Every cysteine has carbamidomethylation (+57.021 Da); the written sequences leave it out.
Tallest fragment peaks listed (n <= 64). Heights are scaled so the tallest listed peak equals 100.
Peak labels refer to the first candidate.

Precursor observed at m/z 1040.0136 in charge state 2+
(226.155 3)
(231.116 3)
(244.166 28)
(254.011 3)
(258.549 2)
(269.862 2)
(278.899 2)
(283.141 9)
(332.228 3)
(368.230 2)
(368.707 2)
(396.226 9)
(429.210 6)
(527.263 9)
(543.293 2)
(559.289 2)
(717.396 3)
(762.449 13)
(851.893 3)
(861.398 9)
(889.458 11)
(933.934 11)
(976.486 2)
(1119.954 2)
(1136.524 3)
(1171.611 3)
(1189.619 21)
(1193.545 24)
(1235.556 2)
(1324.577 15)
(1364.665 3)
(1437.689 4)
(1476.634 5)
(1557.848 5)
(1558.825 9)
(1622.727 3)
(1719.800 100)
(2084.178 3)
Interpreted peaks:
y17 1719.800
y2 244.166
y11 1193.545
y12 1324.577
y8 889.458
y18^2+ 933.934
PGGA internal 283.141
PGGAL internal 396.226
PGGALM internal 527.263
y13 1437.689
y2-H2O 226.155
y10 1136.524
a3 332.228
b16 1622.727
y17-NH3^2+ 851.893
y9 976.486
Possible sequences:
1) LVFPGGALMGCSPGFMNVPK | 99%
Mods: only the fixed ones
Formula: C94H147N23O24S3
Calculated monoisotopic mass: 2078.0151 Da
Precursor error: -1.2 ppm
Measured neutral mass: 2078.013 Da
Order not fixed by the main ion series: L1-V2, P4-A7, P13-M16, N17-V18, P19-K20

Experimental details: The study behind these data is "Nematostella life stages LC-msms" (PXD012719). Species sampled: Nematostella vectensis. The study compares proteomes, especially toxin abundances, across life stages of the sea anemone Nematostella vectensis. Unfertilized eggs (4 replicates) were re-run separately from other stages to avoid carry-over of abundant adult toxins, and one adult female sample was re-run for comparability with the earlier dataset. Digested with trypsin. Mass spectrometer: Q Exactive. The software merged each recognised isotope cluster into one peak at charge 1.